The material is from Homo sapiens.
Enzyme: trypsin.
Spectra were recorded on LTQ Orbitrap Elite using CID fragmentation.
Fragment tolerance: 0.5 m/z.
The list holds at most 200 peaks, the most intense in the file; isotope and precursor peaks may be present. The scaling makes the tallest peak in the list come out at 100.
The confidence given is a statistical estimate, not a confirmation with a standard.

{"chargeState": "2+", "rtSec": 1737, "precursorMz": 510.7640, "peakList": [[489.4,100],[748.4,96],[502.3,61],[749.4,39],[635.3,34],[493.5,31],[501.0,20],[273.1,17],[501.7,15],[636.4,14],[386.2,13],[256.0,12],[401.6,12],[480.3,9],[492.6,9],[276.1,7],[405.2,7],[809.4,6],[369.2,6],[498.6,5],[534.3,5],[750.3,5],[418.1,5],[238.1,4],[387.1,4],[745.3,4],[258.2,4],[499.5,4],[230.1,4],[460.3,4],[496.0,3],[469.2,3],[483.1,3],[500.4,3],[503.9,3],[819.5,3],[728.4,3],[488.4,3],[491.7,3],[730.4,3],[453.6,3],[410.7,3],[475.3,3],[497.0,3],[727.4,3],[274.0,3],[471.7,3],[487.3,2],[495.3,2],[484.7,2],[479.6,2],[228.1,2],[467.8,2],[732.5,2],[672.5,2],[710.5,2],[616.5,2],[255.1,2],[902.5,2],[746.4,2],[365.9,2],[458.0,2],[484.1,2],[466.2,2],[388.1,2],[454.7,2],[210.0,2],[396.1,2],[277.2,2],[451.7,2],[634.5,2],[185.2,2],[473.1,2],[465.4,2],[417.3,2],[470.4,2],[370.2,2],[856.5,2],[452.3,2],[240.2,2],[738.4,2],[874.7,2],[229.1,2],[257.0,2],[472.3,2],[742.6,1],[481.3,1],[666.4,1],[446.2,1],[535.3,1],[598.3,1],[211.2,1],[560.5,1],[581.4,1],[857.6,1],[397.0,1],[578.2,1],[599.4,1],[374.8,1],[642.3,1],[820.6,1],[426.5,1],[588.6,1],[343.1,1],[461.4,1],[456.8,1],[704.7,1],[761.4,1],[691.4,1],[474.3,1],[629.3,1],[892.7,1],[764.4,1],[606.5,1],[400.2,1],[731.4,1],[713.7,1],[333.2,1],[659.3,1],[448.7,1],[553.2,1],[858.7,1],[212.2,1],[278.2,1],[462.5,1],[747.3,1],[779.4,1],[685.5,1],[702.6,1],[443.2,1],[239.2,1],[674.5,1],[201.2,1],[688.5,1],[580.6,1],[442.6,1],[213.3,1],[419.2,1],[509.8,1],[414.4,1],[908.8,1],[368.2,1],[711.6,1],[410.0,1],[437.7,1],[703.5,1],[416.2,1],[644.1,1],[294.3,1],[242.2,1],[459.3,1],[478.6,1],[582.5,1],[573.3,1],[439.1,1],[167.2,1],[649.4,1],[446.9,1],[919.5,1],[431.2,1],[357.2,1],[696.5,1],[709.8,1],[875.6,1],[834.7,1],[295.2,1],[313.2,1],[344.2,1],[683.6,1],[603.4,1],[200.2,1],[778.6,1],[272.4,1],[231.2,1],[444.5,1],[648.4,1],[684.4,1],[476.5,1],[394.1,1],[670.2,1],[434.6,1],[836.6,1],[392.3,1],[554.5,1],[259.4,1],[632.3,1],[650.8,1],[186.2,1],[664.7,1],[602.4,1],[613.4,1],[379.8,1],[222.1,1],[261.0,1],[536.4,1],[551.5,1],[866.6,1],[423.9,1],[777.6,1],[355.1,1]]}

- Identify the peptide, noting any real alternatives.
  TK(carb)LTEEEK (confidence 0.90)

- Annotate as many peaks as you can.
  255.1 is b_2-H2O | 256.0 is b_2-NH3 | 258.2 is y_2-H2O | 273.1 is b_2 | 276.1 is y_2 | 369.2 is b_3-NH3 | 370.2 is b_3-NH3 13C | 386.2 is b_3 | 405.2 is y_3 | 469.2 is b_4-H2O | 487.3 is b_4 | 501.7 is p-H2O 2+ | 534.3 is y_4 | 535.3 is y_4 13C | 635.3 is y_5 | 636.4 is y_5 13C | 727.4 is b_6-H2O | 730.4 is y_6-H2O | 731.4 is y_6-H2O 13C | 745.3 is b_6 | 746.4 is b_6 13C | 748.4 is y_6 | 749.4 is y_6 13C | 902.5 is y_7-NH3

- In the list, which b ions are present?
  b2, b3, b4 and b6.

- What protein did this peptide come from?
  Alpha-S2-casein (CSN1S2, P02663, Bos taurus), residues 166 to 173.